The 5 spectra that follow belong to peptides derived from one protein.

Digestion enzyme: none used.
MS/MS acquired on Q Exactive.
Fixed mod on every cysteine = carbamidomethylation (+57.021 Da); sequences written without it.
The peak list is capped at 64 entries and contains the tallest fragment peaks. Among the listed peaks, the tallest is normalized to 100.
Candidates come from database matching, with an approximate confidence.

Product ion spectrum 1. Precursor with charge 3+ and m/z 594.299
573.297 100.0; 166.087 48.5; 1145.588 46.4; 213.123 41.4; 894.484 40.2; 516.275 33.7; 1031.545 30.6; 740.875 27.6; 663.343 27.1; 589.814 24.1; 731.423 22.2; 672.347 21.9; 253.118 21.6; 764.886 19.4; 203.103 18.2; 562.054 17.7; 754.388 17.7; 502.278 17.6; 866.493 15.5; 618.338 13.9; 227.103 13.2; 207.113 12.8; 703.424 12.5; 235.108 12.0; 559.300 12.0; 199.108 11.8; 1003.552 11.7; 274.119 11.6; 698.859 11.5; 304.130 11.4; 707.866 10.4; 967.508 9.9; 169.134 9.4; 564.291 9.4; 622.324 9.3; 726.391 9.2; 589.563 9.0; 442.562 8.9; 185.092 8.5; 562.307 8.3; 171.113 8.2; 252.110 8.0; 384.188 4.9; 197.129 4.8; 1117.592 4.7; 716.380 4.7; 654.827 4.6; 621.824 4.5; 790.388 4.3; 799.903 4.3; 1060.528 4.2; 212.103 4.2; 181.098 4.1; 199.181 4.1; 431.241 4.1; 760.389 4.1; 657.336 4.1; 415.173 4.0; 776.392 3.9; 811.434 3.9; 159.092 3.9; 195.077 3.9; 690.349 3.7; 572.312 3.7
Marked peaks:
m/z 166.087: y1
m/z 253.118: y2
m/z 235.108: b2
m/z 618.338: b5
m/z 731.423: b6
m/z 894.484: b7
m/z 1031.545: b8
m/z 516.275: b8²⁺
m/z 1145.588: b9
m/z 573.297: b9²⁺
m/z 621.824: b10²⁺
m/z 672.347: b11²⁺
m/z 707.866: b12²⁺
m/z 764.886: b13²⁺
m/z 564.291: b9-H2O²⁺
m/z 663.343: b11-H2O²⁺
m/z 698.859: b12-H2O²⁺
m/z 207.113: a2
m/z 703.424: a6
m/z 866.493: a7
m/z 1003.552: a8
m/z 1117.592: a9
m/z 171.113: internal PT-CO
m/z 181.098: internal PT-H2O
m/z 199.108: internal PT
m/z 212.103: internal NP
m/z 252.110: internal HN
m/z 384.188: internal NPTA
m/z 415.173: internal YHN
Best hit: FSRVQIYHNPTANSF
Certainty: 99%

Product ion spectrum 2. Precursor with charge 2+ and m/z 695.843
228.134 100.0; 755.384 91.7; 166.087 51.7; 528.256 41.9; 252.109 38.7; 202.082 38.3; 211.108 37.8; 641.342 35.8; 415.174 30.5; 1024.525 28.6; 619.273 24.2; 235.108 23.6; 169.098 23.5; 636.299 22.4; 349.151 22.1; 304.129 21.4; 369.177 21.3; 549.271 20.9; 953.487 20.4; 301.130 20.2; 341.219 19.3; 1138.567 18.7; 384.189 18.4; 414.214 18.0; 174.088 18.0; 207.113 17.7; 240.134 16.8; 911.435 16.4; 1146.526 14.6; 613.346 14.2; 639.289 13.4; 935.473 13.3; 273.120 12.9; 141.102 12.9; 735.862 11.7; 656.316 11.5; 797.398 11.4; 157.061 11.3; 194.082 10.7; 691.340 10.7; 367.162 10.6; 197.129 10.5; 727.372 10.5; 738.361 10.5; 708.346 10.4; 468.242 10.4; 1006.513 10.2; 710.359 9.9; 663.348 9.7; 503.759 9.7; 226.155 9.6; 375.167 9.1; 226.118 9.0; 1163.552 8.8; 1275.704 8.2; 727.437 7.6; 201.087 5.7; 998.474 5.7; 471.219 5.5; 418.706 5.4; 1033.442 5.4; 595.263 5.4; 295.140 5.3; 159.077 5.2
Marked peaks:
m/z 166.087: y1
m/z 367.162: y3
m/z 636.299: y6
m/z 1163.552: y10
m/z 228.134: b2
m/z 341.219: b3
m/z 641.342: b5
m/z 755.384: b6
m/z 953.487: b8
m/z 1024.525: b9
m/z 1138.567: b10
m/z 235.108: y2-H2O
m/z 349.151: y3-H2O
m/z 619.273: y6-NH3
m/z 1033.442: y9-NH3
m/z 1146.526: y10-NH3
m/z 211.108: b2-NH3
m/z 738.361: b6-NH3
m/z 935.473: b8-H2O
m/z 468.242: b8-H2O²⁺
m/z 1006.513: b9-H2O
m/z 503.759: b9-H2O²⁺
m/z 613.346: a5
m/z 174.088: internal NS-CO
m/z 202.082: internal NS
m/z 252.109: internal HN
m/z 273.120: internal ANS
m/z 301.130: internal YH
m/z 384.189: internal NPTA
m/z 414.214: internal IYH
m/z 415.174: internal YHN
m/z 471.219: internal PTANS
m/z 528.256: internal IYHN
Best hit: VQIYHNPTANSF
Certainty: 99%

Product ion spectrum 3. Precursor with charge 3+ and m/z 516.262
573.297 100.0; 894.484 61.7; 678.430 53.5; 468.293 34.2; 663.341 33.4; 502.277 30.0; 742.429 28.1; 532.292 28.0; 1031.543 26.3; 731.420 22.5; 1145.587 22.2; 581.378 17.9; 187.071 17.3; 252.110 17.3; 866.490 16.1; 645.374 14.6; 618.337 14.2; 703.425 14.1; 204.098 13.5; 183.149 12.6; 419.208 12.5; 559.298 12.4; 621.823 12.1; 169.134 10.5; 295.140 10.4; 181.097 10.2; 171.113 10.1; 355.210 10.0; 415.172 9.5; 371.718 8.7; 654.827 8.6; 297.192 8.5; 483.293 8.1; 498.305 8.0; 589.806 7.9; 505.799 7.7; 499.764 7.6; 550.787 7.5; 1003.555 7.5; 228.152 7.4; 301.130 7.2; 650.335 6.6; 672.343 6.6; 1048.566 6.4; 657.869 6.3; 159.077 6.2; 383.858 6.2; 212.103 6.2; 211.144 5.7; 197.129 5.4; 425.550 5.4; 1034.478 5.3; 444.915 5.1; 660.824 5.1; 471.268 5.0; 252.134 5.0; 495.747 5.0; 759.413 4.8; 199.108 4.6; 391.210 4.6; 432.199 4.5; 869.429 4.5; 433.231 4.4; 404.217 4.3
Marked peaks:
m/z 204.098: y2
m/z 391.210: b3
m/z 618.337: b5
m/z 731.420: b6
m/z 894.484: b7
m/z 1031.543: b8
m/z 1145.587: b9
m/z 573.297: b9²⁺
m/z 621.823: b10²⁺
m/z 672.343: b11²⁺
m/z 187.071: y2-NH3
m/z 663.341: b11-H2O²⁺
m/z 703.425: a6
m/z 866.490: a7
m/z 1003.555: a8
m/z 415.172: internal YHN
m/z 471.268: internal SRVQ
Best hit: FSRVQIYHNPTAN
Certainty: 99%

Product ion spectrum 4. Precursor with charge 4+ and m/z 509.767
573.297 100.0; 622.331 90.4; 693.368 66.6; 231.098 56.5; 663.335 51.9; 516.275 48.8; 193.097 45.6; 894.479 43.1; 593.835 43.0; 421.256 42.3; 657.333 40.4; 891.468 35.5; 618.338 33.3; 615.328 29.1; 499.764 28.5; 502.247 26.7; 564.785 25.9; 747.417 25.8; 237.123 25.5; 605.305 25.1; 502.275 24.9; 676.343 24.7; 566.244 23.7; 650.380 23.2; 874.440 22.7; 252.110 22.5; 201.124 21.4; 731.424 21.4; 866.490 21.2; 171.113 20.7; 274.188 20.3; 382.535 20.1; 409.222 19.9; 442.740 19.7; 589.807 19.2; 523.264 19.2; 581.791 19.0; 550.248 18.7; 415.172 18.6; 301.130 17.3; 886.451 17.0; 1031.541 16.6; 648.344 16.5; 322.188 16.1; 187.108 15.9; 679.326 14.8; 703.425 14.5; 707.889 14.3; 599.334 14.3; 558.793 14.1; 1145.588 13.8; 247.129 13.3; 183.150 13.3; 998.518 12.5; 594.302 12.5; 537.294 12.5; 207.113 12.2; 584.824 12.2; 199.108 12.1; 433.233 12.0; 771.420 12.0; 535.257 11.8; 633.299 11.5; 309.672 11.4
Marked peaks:
m/z 274.188: y2
m/z 421.256: y3
m/z 622.331: y5
m/z 693.368: y6
m/z 891.468: y8
m/z 618.338: b5
m/z 309.672: b5²⁺
m/z 731.424: b6
m/z 894.479: b7
m/z 1031.541: b8
m/z 516.275: b8²⁺
m/z 1145.588: b9
m/z 573.297: b9²⁺
m/z 382.535: b9³⁺
m/z 605.305: y5-NH3
m/z 676.343: y6-NH3
m/z 874.440: y8-NH3
m/z 564.785: b9-NH3²⁺
m/z 663.335: b11-H2O²⁺
m/z 207.113: a2
m/z 703.425: a6
m/z 866.490: a7
m/z 171.113: internal PT-CO
m/z 199.108: internal PT
m/z 252.110: internal HN
m/z 301.130: internal YH
m/z 415.172: internal YHN
Best hit: FSRVQIYHNPTANSFRV
Certainty: 99%

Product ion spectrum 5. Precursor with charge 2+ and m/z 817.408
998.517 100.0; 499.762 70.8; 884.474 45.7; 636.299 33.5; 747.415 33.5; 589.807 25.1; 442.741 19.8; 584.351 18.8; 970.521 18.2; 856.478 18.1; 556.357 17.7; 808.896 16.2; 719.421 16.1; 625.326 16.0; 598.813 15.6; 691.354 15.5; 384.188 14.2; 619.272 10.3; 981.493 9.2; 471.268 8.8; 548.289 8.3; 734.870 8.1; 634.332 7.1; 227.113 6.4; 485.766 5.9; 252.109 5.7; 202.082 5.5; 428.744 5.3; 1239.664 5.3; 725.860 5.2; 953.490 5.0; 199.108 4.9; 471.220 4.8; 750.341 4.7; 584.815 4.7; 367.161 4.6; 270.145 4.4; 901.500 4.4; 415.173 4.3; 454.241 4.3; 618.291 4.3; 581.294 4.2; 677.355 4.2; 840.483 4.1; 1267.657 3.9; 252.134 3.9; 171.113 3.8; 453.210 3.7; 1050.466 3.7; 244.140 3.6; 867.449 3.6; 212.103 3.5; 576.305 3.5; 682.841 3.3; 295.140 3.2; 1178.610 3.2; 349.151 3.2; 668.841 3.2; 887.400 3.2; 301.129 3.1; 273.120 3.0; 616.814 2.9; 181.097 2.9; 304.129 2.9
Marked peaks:
m/z 367.161: y3
m/z 636.299: y6
m/z 750.341: y7
m/z 887.400: y8
m/z 1050.466: y9
m/z 244.140: b2
m/z 471.268: b4
m/z 584.351: b5
m/z 747.415: b6
m/z 884.474: b7
m/z 442.741: b7²⁺
m/z 998.517: b8
m/z 499.762: b8²⁺
m/z 548.289: b9²⁺
m/z 598.813: b10²⁺
m/z 1267.657: b11
m/z 634.332: b11²⁺
m/z 691.354: b12²⁺
m/z 734.870: b13²⁺
m/z 349.151: y3-H2O
m/z 618.291: y6-H2O
m/z 619.272: y6-NH3
m/z 227.113: b2-NH3
m/z 454.241: b4-NH3
m/z 867.449: b7-NH3
m/z 981.493: b8-NH3
m/z 1178.610: b10-H2O
m/z 589.807: b10-H2O²⁺
m/z 625.326: b11-H2O²⁺
m/z 682.841: b12-NH3²⁺
m/z 725.860: b13-H2O²⁺
m/z 556.357: a5
m/z 719.421: a6
m/z 856.478: a7
m/z 970.521: a8
m/z 1239.664: a11
m/z 808.896: p-NH3²⁺
m/z 171.113: internal PT-CO
m/z 181.097: internal PT-H2O
m/z 199.108: internal PT
m/z 202.082: internal NS
m/z 212.103: internal NP
m/z 252.109: internal HN
m/z 252.134: internal PTA-H2O
m/z 270.145: internal PTA
m/z 273.120: internal ANS
m/z 301.129: internal YH
m/z 384.188: internal NPTA
m/z 415.173: internal YHN
m/z 471.220: internal PTANS
Best hit: SRVQIYHNPTANSF
Certainty: 99%

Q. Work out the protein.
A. Vasodilator-stimulated phosphoprotein (Vasp, P70460, Mus musculus).

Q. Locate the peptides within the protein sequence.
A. FSRVQIYHNPTAN (33-45), FSRVQIYHNPTANSF (33-47), FSRVQIYHNPTANSFRV (33-49), SRVQIYHNPTANSF (34-47), VQIYHNPTANSF (36-47).

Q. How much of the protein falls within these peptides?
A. They cover 17 of 375 residues (5%).